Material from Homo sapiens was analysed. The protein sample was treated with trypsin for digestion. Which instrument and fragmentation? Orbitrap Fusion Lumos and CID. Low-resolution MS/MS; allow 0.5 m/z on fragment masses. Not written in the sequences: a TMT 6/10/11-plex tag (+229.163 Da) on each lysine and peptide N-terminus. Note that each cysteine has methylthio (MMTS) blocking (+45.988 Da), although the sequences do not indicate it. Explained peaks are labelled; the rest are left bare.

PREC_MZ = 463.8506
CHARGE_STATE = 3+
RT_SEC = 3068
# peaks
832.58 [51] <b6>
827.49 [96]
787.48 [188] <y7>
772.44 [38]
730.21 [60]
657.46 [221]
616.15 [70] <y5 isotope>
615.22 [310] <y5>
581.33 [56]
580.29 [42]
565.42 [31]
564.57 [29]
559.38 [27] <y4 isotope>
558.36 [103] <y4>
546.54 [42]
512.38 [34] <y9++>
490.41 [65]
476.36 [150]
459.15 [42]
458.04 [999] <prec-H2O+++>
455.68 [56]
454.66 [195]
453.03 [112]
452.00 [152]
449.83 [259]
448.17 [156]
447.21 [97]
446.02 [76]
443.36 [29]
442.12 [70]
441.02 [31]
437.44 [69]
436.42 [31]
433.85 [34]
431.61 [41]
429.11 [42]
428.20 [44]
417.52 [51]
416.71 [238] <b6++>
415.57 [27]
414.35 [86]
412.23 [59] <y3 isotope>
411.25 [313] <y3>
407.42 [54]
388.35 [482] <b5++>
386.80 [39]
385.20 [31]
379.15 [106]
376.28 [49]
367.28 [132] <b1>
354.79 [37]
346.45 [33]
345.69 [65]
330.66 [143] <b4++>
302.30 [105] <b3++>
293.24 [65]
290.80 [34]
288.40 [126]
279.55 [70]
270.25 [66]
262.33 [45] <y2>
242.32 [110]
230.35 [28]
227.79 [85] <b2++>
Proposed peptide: HSCGDGFCSR (confidence 99%)
Modifications: only the fixed ones
Formula: C51[13C]4H85N16[15N]O17S4
Monoisotopic mass: 1388.5297 Da
Precursor mass error: +0.2 ppm
Cleavages seen: 8 of 9
Source protein: Fibrillin-1 (FBN1, P35555)
Protein positions: 87-96
Order not shown by the fragments: S9-R10